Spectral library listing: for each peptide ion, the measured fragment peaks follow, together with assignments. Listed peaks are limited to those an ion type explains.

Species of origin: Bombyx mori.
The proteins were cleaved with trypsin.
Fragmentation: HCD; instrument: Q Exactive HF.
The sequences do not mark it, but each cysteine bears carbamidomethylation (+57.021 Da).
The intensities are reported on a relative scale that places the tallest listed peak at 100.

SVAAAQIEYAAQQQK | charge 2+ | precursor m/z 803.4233
129.103 42 y1-H2O
130.087 13 y1-NH3
136.076 28 imm. Y
143.082 19 internal AA
147.113 25 y1
159.113 52 a2
172.109 12 internal AQ-CO
187.108 49 b2
200.104 28 internal AQ
258.146 72 b3
271.141 16 internal AAQ
275.172 12 y2
311.172 17 b4-H2O
329.183 37 b4
382.210 24 b5-H2O
385.220 12 y3-H2O
386.204 14 y3-NH3
400.220 22 b5
403.231 19 y3
528.281 16 b6
531.290 24 y4
602.328 43 y5
641.364 19 b7
673.365 38 y6
710.369 12 y13^2
794.909 12 precursor-NH3^2
836.429 54 y7
965.472 100 y8
1078.556 74 y9
1189.590 20 y10-NH3
1206.614 49 y10
1277.653 39 y11
1348.692 14 y12
Confidence in the match: 0.99

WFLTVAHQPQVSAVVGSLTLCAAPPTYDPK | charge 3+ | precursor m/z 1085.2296
120.081 8 imm. F
129.103 6 y1-H2O
136.076 4 imm. Y
147.113 4 y1
159.092 7 imm. W
244.166 21 y2
306.161 5 a2
334.158 4 b2
359.194 6 y3
477.199 4 internal PTYD
574.252 40 internal PPTYD
654.351 4 b11^2
688.862 5 b12-H2O^2
720.357 5 y6
724.380 10 b13-H2O^2
733.385 5 b13^2
782.920 9 b14^2
799.400 4 y7-H2O
817.411 100 y7
832.455 4 b15^2
888.449 17 y8
895.476 3 b17-H2O^2
952.018 3 b18-H2O^2
959.487 9 y9
983.513 10 b8
1002.542 6 b19-H2O^2
1011.550 4 b19^2
1059.090 4 b20-H2O^2
1119.516 17 y10
1183.626 4 b22^2
1210.138 6 b23-H2O^2
1219.143 13 b23^2
1232.598 7 y11
1307.698 6 b11
1333.649 10 y12
1465.759 5 b13
1564.832 8 b14
1590.791 3 y15
1663.900 5 b15
Confidence in the match: 0.99

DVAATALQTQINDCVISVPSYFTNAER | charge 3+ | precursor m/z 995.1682
120.081 17 imm. F
133.044 5 imm. C(cam)
136.076 27 imm. Y
175.120 9 y1
185.093 5 internal PS
187.109 8 a2
215.104 6 b2
286.141 9 b3
357.179 6 b4
440.217 4 b5-H2O
458.227 4 b5
511.253 9 b6-H2O
529.265 9 b6
542.759 13 y9^2
642.350 8 b7
737.361 6 y6
871.458 4 b9
900.425 4 y7
987.457 6 y8
1084.512 100 y9
1183.582 6 y10
1270.613 15 y11
1383.700 6 y12
Confidence in the match: 0.99